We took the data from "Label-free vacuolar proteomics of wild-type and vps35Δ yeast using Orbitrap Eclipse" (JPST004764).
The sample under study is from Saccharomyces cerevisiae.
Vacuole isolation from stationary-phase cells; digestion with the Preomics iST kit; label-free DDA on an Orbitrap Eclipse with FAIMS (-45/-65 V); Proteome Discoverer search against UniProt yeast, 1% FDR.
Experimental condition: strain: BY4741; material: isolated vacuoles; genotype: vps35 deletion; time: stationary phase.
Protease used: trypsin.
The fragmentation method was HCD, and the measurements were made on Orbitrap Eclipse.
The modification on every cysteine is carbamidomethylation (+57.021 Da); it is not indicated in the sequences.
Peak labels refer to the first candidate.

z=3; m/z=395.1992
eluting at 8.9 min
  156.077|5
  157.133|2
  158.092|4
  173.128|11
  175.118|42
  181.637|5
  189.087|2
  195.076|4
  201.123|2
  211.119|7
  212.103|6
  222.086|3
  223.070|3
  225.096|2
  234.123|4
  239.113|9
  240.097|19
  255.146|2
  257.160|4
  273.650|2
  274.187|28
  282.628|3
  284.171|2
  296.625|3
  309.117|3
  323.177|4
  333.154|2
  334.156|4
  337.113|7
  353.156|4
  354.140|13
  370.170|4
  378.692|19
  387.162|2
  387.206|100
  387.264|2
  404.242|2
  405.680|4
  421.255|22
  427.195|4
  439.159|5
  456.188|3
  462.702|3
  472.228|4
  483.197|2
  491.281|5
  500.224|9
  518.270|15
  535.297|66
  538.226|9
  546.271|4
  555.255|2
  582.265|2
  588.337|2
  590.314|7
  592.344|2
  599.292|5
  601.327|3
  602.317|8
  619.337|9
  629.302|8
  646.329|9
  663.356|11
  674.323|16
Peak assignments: b3 (354.140), b7^2 (405.680), b8^2 (462.702), b5^2 (296.625), y5 (592.344), b2 (225.096)
First choice: HSETHFANIK
Estimated probability: 90%
Other candidates: none
PTMs: none; Theoretical neutral mass: 1182.5782 Da; Precursor mass error: -2.0 ppm; Intensity explained: 5%; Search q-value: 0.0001; Species: Saccharomyces cerevisiae; Stretches of unproven order: H1-S2, T4-H5, F6-A7, I9-K10